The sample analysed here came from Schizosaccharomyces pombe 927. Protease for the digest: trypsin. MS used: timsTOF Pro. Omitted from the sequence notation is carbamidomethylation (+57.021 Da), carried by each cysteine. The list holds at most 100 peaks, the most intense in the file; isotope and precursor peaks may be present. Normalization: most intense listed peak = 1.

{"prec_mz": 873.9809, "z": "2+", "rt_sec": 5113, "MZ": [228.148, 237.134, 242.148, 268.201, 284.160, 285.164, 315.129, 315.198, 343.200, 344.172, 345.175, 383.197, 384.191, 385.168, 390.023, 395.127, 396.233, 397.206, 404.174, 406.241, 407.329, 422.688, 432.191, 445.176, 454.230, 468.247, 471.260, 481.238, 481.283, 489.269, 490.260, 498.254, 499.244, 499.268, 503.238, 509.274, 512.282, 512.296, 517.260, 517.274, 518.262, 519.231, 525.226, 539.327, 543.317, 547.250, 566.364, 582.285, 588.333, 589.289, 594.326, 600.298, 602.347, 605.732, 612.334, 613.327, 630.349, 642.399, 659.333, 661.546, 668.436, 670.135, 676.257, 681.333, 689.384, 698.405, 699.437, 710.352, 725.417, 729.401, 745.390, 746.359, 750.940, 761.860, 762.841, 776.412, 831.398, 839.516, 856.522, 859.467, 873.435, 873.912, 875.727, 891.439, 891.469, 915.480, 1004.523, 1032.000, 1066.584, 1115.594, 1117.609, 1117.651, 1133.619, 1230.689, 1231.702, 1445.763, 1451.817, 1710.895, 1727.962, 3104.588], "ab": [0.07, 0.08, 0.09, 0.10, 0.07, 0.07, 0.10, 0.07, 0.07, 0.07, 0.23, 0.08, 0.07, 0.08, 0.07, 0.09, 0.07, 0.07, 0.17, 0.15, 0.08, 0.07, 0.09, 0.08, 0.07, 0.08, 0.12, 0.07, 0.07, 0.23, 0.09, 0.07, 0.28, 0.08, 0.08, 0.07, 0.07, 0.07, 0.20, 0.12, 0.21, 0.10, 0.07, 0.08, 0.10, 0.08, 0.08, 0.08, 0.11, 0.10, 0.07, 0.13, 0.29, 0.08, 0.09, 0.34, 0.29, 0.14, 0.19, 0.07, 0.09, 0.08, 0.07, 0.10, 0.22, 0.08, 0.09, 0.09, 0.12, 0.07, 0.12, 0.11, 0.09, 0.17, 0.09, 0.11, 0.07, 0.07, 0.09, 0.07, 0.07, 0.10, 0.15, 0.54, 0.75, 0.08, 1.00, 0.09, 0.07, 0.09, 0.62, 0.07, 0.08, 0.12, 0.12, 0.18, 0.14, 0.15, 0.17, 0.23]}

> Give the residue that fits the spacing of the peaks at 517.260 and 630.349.
The separation is 113.089, consistent with leucine or isoleucine (L/I) at residue mass 113.084.

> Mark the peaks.
- y5, 489.269
- y6 +V, 588.333
- y7 +T, 689.384
- y8 +S, 776.412
- y9 +D, 891.439
- y10 +L, 1004.523
- y11 +L, 1117.609
- y12 +L, 1230.689
- b5, 517.260
- b6 +L, 630.349
- y5-H2O, 471.260
- b3-H2O, 284.160
- b6-H2O, 612.334
- b7-H2O, 725.417
- a6, 602.347
- internal-STVG, 345.175
- internal-STSQ, 404.174
- y12 iso1, 1231.702

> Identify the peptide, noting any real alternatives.
LSTSQLLLDSTVGLDGK [0.99]